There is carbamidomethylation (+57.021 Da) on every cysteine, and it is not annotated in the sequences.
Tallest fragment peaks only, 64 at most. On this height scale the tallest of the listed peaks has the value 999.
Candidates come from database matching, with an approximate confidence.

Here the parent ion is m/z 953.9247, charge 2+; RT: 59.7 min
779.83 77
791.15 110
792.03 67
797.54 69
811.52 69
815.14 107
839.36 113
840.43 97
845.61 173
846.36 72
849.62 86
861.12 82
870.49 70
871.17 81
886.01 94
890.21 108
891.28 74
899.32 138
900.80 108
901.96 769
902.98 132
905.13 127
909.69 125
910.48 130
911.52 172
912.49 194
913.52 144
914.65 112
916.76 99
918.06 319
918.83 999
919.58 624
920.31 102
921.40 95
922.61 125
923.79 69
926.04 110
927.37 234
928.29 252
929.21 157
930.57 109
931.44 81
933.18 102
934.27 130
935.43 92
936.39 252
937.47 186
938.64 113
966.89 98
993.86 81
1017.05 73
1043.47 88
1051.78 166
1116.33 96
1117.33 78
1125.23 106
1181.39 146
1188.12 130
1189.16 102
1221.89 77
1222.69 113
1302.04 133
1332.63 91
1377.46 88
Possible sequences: unassigned

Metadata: The sample: material: liver. Enzyme used for proteolysis: trypsin. Note that fragmentation was by CID. Low-resolution MS/MS; allow 0.5 m/z on fragment masses.